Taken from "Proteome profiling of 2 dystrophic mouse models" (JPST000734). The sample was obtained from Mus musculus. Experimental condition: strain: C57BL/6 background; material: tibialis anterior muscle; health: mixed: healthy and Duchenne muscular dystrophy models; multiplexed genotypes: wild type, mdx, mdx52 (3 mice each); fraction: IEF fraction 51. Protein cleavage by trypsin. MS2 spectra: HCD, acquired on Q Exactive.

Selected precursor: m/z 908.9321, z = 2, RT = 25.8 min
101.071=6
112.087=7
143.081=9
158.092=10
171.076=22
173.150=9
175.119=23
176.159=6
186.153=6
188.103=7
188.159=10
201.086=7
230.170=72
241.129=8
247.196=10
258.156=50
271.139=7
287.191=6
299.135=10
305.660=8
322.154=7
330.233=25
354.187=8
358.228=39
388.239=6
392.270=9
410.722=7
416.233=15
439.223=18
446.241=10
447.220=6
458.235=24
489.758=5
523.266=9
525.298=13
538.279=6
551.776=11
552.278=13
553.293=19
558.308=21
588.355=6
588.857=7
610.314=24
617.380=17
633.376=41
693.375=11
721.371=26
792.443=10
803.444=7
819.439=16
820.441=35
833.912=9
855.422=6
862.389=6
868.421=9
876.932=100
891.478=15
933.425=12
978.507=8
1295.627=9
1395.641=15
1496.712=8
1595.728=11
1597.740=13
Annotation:
ion	m/z
y1+ +R	175.119
y2+ +M(+15.99)	322.154
b1+ +(+229.16)-Q	358.228
b3+ +E(+14.02)G	558.308
b4+ +Y	721.371
b5+ +V	820.441
b6+ +A	891.478
b7+ +S	978.507
b10+ +STE	1295.627
y1-NH3+	158.092
y2-CH4SO+	258.156
y4-CH4SO+	458.235
y8-CH4SO+	862.389
y9-CH4SO+	933.425
y13-CH4SO+	1395.641
a1+	330.233
a4+	693.375
a5+	792.443
precursor-CH4SO++	876.932
imm Q	101.071
imm R-NH3	112.087
intact tag	230.170
Assignment: (+229.16)-QE(+14.02)GYVASSTEAEM(+15.99)R
Conf.: probable
Close rivals: none close
Modified residues: a TMT 6/10/11-plex tag on the N-terminus, methylation on E2 and oxidation on M13
Calculated monoisotopic mass: 1815.8512 Da
Precursor error: -0.8 ppm
Precursor neutral mass: 1815.850 Da